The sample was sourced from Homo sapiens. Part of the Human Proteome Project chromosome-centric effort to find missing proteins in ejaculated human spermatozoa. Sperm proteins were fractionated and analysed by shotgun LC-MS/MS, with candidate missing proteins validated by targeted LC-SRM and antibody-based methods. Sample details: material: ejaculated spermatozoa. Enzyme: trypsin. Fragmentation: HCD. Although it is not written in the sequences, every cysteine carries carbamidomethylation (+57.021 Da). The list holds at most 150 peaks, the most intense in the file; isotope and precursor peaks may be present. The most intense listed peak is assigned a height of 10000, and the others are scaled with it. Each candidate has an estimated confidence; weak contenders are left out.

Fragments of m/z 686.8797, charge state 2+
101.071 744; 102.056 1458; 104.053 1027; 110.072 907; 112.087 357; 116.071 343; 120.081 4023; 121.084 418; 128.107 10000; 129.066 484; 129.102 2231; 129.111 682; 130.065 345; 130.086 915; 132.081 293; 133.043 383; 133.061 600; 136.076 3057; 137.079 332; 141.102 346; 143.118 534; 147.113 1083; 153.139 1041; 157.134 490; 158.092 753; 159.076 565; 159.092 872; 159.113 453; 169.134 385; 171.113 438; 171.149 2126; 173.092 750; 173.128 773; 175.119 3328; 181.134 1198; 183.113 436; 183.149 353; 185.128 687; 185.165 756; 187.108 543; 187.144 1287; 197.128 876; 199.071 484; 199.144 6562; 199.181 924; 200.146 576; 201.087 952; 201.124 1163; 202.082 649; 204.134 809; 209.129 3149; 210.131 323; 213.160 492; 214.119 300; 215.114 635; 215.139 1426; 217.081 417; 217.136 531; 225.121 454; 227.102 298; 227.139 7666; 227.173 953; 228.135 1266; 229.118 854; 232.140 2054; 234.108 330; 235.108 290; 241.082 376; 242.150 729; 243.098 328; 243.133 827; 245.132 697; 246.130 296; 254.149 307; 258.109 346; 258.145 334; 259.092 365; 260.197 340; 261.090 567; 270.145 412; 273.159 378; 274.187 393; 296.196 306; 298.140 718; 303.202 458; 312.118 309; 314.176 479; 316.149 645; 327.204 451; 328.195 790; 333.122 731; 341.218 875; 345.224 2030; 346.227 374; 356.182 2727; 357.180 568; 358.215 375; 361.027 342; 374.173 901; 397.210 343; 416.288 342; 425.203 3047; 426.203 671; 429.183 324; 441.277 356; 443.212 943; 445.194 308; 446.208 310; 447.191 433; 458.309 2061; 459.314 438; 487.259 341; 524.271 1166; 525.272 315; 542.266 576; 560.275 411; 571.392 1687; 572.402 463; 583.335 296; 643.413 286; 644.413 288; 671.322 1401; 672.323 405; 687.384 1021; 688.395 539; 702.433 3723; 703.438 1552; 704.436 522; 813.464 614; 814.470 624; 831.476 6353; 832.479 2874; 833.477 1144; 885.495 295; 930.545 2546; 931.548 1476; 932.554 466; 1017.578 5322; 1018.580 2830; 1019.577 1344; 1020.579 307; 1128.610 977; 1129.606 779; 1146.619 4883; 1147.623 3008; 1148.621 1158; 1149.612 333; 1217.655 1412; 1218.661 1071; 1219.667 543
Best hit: [Acetyl]-IAESVEMLILGR
Posterior probability: 99%
PTMs: acetylation on the N-terminus
Molecular formula: C60H105N15O19S
Calculated monoisotopic mass: 1371.7432 Da
Precursor mass error: +1.2 ppm
From protein: Solute carrier family 2, facilitated glucose transporter member 14 (SLC2A14, Q8TDB8)
Measured neutral mass: 1371.745 Da
Identified fragments: imm E (102.06); imm M (104.05); imm R-NH3 (112.09); a1 (128.11); a1 M+1 (129.11); LG-CO internal (143.12); y1-NH3 (158.09); SV-CO internal (159.11); LG internal (171.11); AE-CO internal (173.09); y1 (175.12); SV internal (187.11); ES-H2O internal (199.07); a2 (199.14); a2 M+1 (200.15); AE internal (201.09); VE-CO internal (201.12); b2-H2O (209.13); b2-H2O M+1 (210.13); y2-NH3 (215.11); ES internal (217.08); ML-CO internal (217.14); b2 (227.14); VE internal (229.12); y2 (232.14); ML internal (245.13); EM internal (261.09); ESV-H2O internal (298.14); ESV internal (316.15); y3-NH3 (328.20); y3 (345.22); y3 M+1 (346.23); b3 (356.18); MLI internal (358.22); EML internal (374.17); b4-H2O (425.20); b4-H2O M+1 (426.20); b4 (443.21); ESVE internal (445.19); SVEM internal (447.19); y4 (458.31); y4 M+1 (459.31); EMLI internal (487.26); b5-H2O (524.27); b5-H2O M+1 (525.27); y5 (571.39); b6 (671.32); b6 M+1 (672.32); y6 (702.43); y6 M+1 (703.44); y6 M+2 (704.44); y7-H2O (813.46); y7-H2O M+1 (814.47); y7 (831.48); y7 M+1 (832.48); y7 M+2 (833.48); y8 (930.55); y8 M+1 (931.55); y8 M+2 (932.55); y9 (1017.58); y9 M+1 (1018.58); y9 M+2 (1019.58); y9 M+3 (1020.58); y10-H2O (1128.61); y10-H2O M+1 (1129.61); y10 (1146.62); y10 M+1 (1147.62); y10 M+2 (1148.62); y11 (1217.66); y11 M+1 (1218.66); y11 M+2 (1219.67)